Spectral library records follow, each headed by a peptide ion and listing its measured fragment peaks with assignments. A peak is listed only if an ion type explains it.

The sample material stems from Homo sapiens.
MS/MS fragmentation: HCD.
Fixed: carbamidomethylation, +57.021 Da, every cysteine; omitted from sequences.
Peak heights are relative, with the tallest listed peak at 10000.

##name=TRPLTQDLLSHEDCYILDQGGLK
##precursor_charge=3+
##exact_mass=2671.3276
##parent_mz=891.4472
n|Ion m/z|rel_int|assignment
1|110.071|4908|H immonium
2|129.102|2633|y1-H2O
3|147.113|1925|y1
4|215.139|1820|int. LT
5|241.128|3423|b2-NH3
6|258.155|3195|b2
7|260.197|2114|y2
8|374.240|3217|y4
9|485.269|1669|y5-NH3
10|502.297|7754|y5
11|617.319|3758|y6
12|623.336|1728|b11-NH3^2+
13|631.847|2779|b11^2+
14|696.366|9567|b12^2+
15|730.406|4205|y7
16|753.882|6932|b13^2+
17|774.361|5192|y13^2+
18|812.428|4499|b7
19|817.877|3688|y14^2+
20|833.897|3285|b14^2+
21|843.490|2039|y8
22|885.447|3704|prec-H2O^3+
23|885.778|10000|prec-NH3^3+
24|915.426|3171|b15^2+
25|915.930|5779|b15^2+ isotope
26|925.516|3141|b8
27|930.961|4659|y16^2+
28|971.970|5452|b16^2+
29|972.467|9107|b16^2+ isotope
30|1006.548|2911|y9
31|1028.509|3785|b17^2+
32|1038.590|4632|b9
33|1086.022|7955|b18^2+
34|1125.631|5639|b10
35|1150.559|2703|y20-H2O^2+
36|1166.595|2537|y10
37|1208.094|4951|y21^2+
38|1281.605|5381|y11
39|1410.654|5133|y12
Probability: 0.99

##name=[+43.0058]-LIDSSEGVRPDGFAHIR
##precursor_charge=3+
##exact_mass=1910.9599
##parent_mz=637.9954
n|Ion m/z|rel_int|assignment
1|129.102|2910|a1
2|157.097|2678|b1
3|175.119|152|y1
4|201.123|101|int. ID-CO
5|229.118|194|int. ID
6|242.186|120|a2
7|270.181|590|b2
8|385.207|186|b3
9|534.788|553|y9^2+
10|584.322|179|y10^2+
11|612.833|1411|y11^2+
12|677.353|694|y12^2+
13|700.388|706|y6
14|720.871|1428|y13^2+
15|755.384|143|y14-H2O^2+
16|755.880|227|y14-NH3^2+
17|764.386|3591|y14^2+
18|812.895|714|b15^2+
19|813.393|1046|y15-NH3^2+
20|821.900|10000|y15^2+
21|869.437|209|b16^2+
22|878.442|4797|y16^2+
23|912.470|345|y8
Probability: 0.99